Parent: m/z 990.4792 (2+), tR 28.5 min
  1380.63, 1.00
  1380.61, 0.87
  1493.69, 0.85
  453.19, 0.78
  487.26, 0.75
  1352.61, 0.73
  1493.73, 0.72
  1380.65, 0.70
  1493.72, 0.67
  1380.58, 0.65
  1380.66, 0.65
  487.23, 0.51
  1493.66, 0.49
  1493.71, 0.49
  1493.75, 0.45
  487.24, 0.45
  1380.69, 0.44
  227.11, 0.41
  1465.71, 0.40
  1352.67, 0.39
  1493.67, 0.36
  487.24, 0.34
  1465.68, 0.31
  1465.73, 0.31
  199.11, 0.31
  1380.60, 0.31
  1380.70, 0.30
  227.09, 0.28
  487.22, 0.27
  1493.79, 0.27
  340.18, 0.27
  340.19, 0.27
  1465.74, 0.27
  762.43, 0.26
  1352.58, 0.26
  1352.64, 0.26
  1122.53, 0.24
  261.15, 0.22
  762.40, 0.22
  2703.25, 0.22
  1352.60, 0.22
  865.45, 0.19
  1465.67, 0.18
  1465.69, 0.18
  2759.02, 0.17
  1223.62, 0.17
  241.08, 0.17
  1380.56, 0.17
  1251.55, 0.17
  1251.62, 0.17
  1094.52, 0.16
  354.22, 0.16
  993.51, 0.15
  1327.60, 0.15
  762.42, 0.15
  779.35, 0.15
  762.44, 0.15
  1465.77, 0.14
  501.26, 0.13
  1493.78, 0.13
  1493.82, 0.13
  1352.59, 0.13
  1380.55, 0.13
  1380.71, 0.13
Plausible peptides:
* LTRLYDCQEEEIPELE 0.99
Mods: none | Error: +12.4 ppm | Share of listed intensity explained: 22% | Backbone bonds with an ion: 8 of 15 | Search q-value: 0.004 | Protein: Protein phosphatase 1 regulatory subunit 14B (PPP1R14B, Q96C90) | Location: 79-94 | Species: Homo sapiens
Matched peaks:
261.15  y_2
487.24  y_4
762.42  b_6
865.45  b_7
993.51  b_8
1122.53  b_9
1251.55  b_10
1380.61  b_11
1493.69  b_12
354.22  b_3-NH3
1094.52  a_9
1352.61  a_11
1465.71  a_12

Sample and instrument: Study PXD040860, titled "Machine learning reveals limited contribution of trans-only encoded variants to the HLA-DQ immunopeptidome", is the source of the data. The specimen is from Homo sapiens. Experimental condition: run type: fraction series; strain: IHW09063; material: HLA-homozygous B lymphoblastoid cells; medium: RPMI with 15% fetal bovine serum and sodium pyruvate; extract: HLA-DQ-bound peptides (SPVL3 antibody affinity eluate); fraction: RP-HPLC fraction 23. The peptides were measured without protease digestion. Spectrometer: TripleTOF 5600.